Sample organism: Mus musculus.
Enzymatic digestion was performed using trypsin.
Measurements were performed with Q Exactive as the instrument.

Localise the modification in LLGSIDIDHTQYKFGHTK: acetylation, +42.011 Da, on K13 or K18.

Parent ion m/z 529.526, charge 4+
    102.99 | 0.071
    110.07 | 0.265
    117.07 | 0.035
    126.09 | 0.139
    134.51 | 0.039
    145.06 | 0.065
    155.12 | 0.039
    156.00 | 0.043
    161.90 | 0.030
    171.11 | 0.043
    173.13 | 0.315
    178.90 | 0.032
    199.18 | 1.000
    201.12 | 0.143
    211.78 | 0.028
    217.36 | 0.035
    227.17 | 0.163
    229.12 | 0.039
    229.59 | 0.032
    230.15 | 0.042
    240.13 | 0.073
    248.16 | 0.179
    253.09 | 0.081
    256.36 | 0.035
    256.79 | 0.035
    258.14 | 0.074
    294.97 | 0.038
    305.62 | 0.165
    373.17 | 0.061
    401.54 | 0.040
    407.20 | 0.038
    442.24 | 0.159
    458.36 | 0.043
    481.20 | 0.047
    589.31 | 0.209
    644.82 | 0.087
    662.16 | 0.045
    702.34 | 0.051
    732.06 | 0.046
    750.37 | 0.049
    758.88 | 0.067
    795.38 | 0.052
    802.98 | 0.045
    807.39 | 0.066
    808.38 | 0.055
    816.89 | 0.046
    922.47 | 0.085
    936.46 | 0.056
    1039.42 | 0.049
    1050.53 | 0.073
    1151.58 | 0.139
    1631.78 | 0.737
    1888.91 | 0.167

Putting the modification on K13 matches y2 at 248.16, y4 at 442.24 and y5 at 589.31; putting it on K18 does not. Localized to K13: LLGSIDIDHTQYK(+42.01)FGHTK.

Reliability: 99%
Marked peaks: {"immonium H": 110.07, "GS-CO internal": 117.07, "immonium K(ac)-NH3": 126.09, "GS internal": 145.06, "LG internal": 171.11, "SI-CO internal": 173.13, "a2": 199.18, "SI internal": 201.12, "b2": 227.17, "ID internal": 229.12, "y2-H2O": 230.15, "LGS-H2O internal": 240.13, "y2": 248.16, "DH internal": 253.09, "LGS internal": 258.14, "GSID internal": 373.17, "y4": 442.24, "DIDH internal": 481.20, "y5": 589.31, "y10 2+": 644.82, "y11 2+": 702.34, "y12-NH3 2+": 750.37, "y12 2+": 758.88, "y13-H2O 2+": 807.39, "y7": 922.47, "y16-NH3 2+": 936.46, "y8": 1050.53, "y9": 1151.58, "y13": 1631.78, "y16": 1888.91}